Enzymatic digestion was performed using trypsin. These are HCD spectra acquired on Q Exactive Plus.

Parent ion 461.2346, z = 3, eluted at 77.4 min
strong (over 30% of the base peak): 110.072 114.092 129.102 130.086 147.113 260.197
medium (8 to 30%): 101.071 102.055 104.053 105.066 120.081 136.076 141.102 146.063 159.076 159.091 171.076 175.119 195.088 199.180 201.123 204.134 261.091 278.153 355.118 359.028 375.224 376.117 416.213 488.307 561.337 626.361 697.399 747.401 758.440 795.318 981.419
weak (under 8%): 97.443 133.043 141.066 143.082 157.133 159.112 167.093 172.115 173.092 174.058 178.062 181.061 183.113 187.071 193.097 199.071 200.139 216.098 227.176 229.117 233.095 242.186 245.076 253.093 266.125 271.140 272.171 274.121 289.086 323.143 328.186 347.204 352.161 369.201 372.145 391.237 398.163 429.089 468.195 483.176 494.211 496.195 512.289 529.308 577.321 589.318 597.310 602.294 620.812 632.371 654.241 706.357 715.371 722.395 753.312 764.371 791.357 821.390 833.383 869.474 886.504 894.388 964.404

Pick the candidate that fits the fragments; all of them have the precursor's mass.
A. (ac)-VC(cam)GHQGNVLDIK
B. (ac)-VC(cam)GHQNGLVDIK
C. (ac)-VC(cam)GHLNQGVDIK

A.

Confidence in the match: 0.90
Peak labels:
m/z 101.07: imm(Q)
m/z 110.07: imm(H)
m/z 114.09: a1
m/z 129.10: y1-H2O
m/z 130.09: y1-NH3
m/z 133.04: imm(C(cam))
m/z 147.11: y1
m/z 242.19: y2-H2O
m/z 260.20: y2
m/z 271.14: internal GNV
m/z 274.12: a2
m/z 323.14: internal GHQ
m/z 328.19: internal VLD
m/z 355.12: internal C(cam)GH
m/z 375.22: y3
m/z 398.16: b7^2
m/z 483.18: internal C(cam)GHQ
m/z 488.31: y4
m/z 496.20: b4
m/z 512.29: y9^2
m/z 620.81: y11^2
m/z 758.44: y7
m/z 795.32: b7
m/z 869.47: y8-NH3
m/z 886.50: y8
m/z 894.39: b8